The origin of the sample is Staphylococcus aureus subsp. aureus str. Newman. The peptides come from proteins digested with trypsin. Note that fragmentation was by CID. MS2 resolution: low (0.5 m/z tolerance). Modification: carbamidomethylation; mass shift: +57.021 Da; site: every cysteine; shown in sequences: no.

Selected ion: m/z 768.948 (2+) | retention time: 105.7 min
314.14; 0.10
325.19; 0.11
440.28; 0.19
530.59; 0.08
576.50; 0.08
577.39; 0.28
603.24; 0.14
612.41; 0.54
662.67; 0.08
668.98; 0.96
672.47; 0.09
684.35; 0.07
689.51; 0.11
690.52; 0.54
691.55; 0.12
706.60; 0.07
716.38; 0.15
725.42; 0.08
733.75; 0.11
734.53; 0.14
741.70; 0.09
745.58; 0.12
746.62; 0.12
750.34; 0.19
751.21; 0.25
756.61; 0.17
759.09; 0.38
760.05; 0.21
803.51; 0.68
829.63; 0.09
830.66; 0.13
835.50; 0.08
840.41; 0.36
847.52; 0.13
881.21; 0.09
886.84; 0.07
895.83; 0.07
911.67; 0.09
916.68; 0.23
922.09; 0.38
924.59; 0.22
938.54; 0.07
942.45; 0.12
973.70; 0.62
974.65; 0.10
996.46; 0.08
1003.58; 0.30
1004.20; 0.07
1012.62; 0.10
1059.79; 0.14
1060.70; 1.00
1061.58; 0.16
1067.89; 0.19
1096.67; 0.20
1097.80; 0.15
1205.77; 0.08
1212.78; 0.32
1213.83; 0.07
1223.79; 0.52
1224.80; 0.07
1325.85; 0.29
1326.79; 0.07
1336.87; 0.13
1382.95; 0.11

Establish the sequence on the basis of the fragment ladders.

The precursor, m/z 768.948 with charge state 2+, has neutral mass 1535.881 Da.

y series (read from the C-terminus; start 19.018, water plus a proton):
y? 325.19: +306.17 = a gap, not read here
y? 440.28: +115.09 = D
y? 577.39: +137.11 = H
y? 690.52: +113.13 = L/I
y? 803.51: +112.99 = L/I
y? 916.68: +113.17 = L/I
y? 973.70: +57.02 = G
y? 1060.70: +87.00 = S
y? 1223.79: +163.09 = Y
y? 1336.87: +113.08 = L/I
Between the last y ion and the whole peptide (MH+): 200.02 = possibly A + E, or L/I + S, or T + V

Series: b; read from: N-terminus; start: a proton (1.007):
b? 734.53: +733.52 = a gap, not read here
b? 847.52: +112.99 = L/I
b? 1212.78: +365.26 = a gap, not read here
b? 1325.85: +113.07 = L/I
b? 1382.95: +57.10 = G
MH+ - H2O - last b ion: 135.93 = a gap, not read here

So far the sequence reads <gap 200.02>LYSGLLLHDLG<gap 135.93>, with masses in place of the unread parts. L is written for L/I.

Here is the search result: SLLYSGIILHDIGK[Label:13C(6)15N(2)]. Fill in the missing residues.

SL accounts for the 200.02 gap (calc. 200.116).
K[Label:13C(6)15N(2)] accounts for the 135.93 gap (calc. 136.109).
Its calculated mass is 1535.880 Da, and the precursor gives 1535.881.

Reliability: 0.99
Ions assigned:
  325.19 y3
  440.28 y4
  577.39 y5
  612.41 y11^2
  668.98 y12^2
  672.47 y6-H2O
  690.52 y6
  691.55 y6 13C
  706.60 a7
  725.42 y13^2
  734.53 b7
  803.51 y7
  829.63 b8-H2O
  847.52 b8
  916.68 y8
  973.70 y9
  974.65 y9 13C
  1060.70 y10
  1061.58 y10 13C
  1205.77 y11-H2O
  1212.78 b11
  1213.83 b11 13C
  1223.79 y11
  1224.80 y11 13C
  1325.85 b12
  1326.79 b12 13C
  1336.87 y12
  1382.95 b13